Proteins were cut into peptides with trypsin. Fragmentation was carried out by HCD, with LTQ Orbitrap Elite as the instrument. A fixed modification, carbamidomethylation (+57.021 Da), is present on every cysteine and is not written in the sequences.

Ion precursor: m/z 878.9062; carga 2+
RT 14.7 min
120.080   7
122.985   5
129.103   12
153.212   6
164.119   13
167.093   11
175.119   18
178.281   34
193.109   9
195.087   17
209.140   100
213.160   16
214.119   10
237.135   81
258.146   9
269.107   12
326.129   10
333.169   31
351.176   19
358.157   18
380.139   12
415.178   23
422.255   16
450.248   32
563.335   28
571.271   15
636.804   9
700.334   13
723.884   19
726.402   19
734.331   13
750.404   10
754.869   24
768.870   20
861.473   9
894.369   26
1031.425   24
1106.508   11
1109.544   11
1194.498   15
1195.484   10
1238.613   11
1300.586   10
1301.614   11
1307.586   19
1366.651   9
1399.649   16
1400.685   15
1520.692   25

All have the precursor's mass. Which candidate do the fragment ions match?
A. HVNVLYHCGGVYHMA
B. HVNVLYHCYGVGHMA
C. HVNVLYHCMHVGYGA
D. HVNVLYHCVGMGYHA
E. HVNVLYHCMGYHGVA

The answer is B, HVNVLYHCYGVGHMA.

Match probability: 0.99
Assignments: {"167.093": "int GH-CO", "195.087": "int GH", "209.140": "a2", "213.160": "int VL", "214.119": "int VN", "237.135": "b2", "269.107": "int HM", "326.129": "int GHM", "333.169": "b3-H2O", "351.176": "b3", "358.157": "y3", "415.178": "y4", "422.255": "a4", "450.248": "b4", "563.335": "b5", "571.271": "y6", "700.334": "b12 2+", "726.402": "b6", "734.331": "y7", "768.870": "b13 2+", "894.369": "y8", "1031.425": "y9", "1194.498": "y10", "1307.586": "y11", "1399.649": "b12", "1520.692": "y13"}